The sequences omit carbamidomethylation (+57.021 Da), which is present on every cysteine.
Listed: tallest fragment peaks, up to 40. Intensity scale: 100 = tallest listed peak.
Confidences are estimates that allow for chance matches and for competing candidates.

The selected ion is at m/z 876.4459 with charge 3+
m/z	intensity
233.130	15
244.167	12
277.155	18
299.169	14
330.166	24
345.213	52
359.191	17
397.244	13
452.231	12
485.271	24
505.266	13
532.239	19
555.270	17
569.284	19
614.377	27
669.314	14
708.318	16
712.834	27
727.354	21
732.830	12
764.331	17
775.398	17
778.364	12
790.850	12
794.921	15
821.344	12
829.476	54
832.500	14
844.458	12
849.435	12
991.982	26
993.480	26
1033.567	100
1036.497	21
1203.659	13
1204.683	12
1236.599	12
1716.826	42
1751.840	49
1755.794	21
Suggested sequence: LTDIYGDVPYSEAGLGFSQGIVTPK
P(correct): 0.90
PTMs: none; Mass error: -0.3 ppm; Matched intensity: 35%; Protein match: Starch-binding associating with outer membrane (SAMN05444388_10230, A0A1M5IBU1); Residues: 136-160; Protein's organism: Flavobacterium johnsoniae
Ion assignments: 1033.567 is y10+, 829.476 is y8+, 345.213 is y3+, 614.377 is y6+, 330.166 is b3+, 299.169 is internal QGI, 1203.659 is y12+, 778.364 is b7+, 244.167 is y2+

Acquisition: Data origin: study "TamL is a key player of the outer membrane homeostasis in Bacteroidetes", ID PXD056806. The analysed material came from Flavobacterium johnsoniae. Recorded for this sample: medium: CYE medium. Proteins were cut into peptides with trypsin. Note that the instrument was timsTOF Pro.